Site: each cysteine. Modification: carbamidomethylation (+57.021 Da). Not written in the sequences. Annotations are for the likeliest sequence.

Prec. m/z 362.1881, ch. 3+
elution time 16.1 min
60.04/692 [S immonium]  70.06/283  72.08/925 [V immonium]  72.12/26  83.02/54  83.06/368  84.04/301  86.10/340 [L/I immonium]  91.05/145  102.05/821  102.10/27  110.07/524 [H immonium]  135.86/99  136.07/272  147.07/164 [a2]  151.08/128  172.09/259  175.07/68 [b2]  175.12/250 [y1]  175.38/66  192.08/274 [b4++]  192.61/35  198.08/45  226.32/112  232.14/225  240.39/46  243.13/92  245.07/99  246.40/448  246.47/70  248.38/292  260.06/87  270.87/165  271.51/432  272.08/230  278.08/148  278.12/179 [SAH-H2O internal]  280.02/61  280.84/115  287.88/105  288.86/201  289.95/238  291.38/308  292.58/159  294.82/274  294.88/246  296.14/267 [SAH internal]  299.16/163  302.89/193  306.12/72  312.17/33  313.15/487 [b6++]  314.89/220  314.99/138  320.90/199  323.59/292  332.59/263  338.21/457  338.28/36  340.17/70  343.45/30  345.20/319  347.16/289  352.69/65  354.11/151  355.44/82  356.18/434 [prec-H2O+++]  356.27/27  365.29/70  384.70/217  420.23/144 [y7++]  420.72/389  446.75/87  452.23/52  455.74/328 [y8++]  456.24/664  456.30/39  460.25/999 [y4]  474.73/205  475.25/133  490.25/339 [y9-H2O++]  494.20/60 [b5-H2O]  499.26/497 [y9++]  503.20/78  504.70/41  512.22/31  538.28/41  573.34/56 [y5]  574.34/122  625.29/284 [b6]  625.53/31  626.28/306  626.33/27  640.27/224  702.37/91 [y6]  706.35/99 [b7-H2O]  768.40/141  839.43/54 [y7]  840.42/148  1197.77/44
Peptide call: SSAHELVEGR, probability 0.99
Mods: none; Chemical formula: C44H73N15O17; Precursor error: +10.7 ppm; Share of listed intensity explained: 36%; Bonds covered: 7 of 9; Order not shown by the fragments: V7-G9

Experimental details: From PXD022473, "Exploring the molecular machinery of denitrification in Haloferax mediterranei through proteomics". Taxon: Haloferax mediterranei ATCC 33500. Protease used: trypsin. The spectra were recorded with CID fragmentation.